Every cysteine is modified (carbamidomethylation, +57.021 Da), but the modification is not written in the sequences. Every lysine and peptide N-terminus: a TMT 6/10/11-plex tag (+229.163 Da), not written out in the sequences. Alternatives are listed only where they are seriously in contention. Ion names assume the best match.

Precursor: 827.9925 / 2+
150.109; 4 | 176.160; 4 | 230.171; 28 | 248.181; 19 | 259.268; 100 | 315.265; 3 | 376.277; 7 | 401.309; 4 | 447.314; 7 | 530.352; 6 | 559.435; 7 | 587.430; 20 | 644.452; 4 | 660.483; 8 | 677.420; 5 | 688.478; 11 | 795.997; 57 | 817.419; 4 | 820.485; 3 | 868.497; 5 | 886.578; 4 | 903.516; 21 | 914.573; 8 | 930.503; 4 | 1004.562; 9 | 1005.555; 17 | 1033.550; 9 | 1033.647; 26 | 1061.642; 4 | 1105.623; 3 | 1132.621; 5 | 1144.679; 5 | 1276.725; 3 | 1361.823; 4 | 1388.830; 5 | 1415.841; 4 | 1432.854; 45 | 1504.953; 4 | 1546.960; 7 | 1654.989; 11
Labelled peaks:
ion	m/z
y1 +K	376.277
y2 +A	447.314
b1 +K	587.430
b2 +T	688.478
b4 +PE	914.573
b5 +F	1061.642
y3-CH4SO	530.352
y4-CH4SO	677.420
y6-CH4SO	903.516
y7-CH4SO	1004.562
b6-CH4SO	1144.679
a1	559.435
a2	660.483
a4	886.578
a5	1033.647
p-CH4SO++	795.997
p	1654.989
cleaved tag	230.171
Rank 1: KTPEFM[Oxidation]AK (probable, 90%)
Modified residues: oxidation on M6
Bonds covered: 6 of 7
Source protein: Alkaline phosphatase 4 (phoA, P19406)
Protein positions: 355-362
Measured neutral mass: 1653.970 Da

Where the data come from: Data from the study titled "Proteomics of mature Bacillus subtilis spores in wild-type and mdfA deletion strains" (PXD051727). The sample was obtained from Bacillus subtilis PY79. The sample: strain: PY79; material: mature spores; extract: high pH reversed-phase peptide fraction; fraction: 6. Proteins were proteolysed with trypsin. The measurements were made on Orbitrap Fusion.